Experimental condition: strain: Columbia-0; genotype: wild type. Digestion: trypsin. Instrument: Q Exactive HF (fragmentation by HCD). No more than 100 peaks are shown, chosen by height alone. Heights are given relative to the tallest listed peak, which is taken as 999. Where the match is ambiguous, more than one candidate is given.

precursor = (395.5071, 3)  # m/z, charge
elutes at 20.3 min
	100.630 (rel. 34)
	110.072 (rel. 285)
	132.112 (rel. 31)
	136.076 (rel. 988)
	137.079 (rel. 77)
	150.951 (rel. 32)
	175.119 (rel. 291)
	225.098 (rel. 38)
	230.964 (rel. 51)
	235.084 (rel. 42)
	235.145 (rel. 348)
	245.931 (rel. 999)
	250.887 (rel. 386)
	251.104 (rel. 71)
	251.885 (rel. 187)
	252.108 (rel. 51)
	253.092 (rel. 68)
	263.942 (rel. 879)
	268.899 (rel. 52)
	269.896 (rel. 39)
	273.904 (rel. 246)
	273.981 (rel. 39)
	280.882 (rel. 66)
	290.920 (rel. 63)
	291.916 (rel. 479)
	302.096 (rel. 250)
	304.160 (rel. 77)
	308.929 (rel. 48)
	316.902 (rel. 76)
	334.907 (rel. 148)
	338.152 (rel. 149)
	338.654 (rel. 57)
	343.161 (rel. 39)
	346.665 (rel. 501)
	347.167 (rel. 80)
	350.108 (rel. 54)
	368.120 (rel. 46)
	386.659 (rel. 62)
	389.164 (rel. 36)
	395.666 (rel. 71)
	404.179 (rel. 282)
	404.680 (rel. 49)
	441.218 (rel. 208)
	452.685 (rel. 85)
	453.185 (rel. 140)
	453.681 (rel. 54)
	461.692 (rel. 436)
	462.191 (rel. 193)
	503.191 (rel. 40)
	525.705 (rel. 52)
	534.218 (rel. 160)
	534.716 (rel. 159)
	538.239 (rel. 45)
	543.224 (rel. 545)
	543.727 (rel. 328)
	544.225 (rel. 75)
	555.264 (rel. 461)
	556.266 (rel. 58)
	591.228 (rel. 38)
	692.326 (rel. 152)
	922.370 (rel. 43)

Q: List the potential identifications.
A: VYDDHNHER
Conf.: confident, 99%

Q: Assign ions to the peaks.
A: 110.07 Imm-H, 136.08 Imm-Y, 137.08 Imm-Y 13C, 175.12 y1, 225.10 int(DH-CO), 235.15 a2, 252.11 int(HN), 253.09 int(DH), 304.16 y2, 338.15 y5-NH3++, 338.65 y5-NH3++ 13C, 346.67 y5++, 347.17 y5++ 13C, 368.12 int(DDH), 404.18 y6++, 404.68 y6++ 13C, 441.22 y3, 452.69 y7-H2O++, 453.19 y7-NH3++, 461.69 y7++, 462.19 y7++ 13C, 534.22 y8-H2O++, 534.72 y8-H2O++ 13C, 538.24 y4-NH3, 543.22 y8++, 543.73 y8++ 13C, 544.23 y8++ 13C2, 555.26 y4, 556.27 y4 13C, 692.33 y5, 922.37 y7

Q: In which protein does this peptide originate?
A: Cytochrome b-c1 complex subunit Rieske-1, mitochondrial (UCR1-1, Q94JS0), residues 92 to 100 (not unique: other genes encoding it, 5).